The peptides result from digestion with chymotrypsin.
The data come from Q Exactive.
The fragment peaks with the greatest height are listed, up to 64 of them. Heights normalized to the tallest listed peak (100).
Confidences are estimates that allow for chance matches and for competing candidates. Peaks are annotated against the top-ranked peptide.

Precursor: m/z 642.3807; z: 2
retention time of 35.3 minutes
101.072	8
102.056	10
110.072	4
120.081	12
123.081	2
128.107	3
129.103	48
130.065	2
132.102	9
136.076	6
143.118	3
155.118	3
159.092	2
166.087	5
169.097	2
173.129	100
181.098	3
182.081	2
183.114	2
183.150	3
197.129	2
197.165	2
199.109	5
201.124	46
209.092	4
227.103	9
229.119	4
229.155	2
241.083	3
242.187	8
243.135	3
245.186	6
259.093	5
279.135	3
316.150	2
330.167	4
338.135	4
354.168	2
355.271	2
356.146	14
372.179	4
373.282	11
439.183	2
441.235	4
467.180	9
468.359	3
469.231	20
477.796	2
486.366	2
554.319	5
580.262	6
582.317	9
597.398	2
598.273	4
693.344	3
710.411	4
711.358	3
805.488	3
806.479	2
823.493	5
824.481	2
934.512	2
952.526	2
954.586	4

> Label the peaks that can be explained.
Imm-E: 102.056
y1: 132.102
a2: 173.129
b2-H2O: 183.114
b2: 201.124
y2: 245.186
b3: 330.167
int EPE-H2O: 338.135
int EEL-H2O: 354.168
y3-H2O: 355.271
int EPE: 356.146
int EEL: 372.179
y3: 373.282
int PEEL: 469.231
y8 2+: 477.796
y4: 486.366
int PEELI: 582.317
int PEELIK: 710.411
y8: 954.586

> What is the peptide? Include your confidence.
TVEPEELIKIL - 0.99